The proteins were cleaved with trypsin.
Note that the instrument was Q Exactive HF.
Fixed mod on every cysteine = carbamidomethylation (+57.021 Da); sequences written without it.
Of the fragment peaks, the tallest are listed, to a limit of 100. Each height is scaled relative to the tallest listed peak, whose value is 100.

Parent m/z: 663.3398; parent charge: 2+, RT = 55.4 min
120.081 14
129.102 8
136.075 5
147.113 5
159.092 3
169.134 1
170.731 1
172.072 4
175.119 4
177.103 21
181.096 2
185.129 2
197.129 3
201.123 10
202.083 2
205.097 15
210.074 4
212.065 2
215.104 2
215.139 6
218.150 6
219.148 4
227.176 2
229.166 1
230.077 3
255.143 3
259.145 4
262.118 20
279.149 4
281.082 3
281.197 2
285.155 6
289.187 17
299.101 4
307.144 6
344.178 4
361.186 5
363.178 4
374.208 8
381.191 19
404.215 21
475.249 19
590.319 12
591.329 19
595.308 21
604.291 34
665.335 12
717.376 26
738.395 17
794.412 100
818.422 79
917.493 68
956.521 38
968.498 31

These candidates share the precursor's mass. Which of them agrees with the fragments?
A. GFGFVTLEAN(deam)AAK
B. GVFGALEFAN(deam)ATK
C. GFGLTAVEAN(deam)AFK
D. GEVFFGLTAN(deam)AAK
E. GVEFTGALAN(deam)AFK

A fits best. Matches (b and y ions) = 11 for A, 2 for B, 3 for C, 5 for D and 1 for E.

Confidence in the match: confident
Peaks accounted for:
818.422,y8
917.493,y9
604.291,y6
717.376,y7
177.103,a2
404.215,y4
262.118,b3
475.249,y5
289.187,y3
205.097,b2
120.081,imm. F
201.123,y2-NH3
129.102,y1-H2O
215.139,internal TL
218.150,y2
147.113,y1
344.178,internal TLE
197.129,internal TL-H2O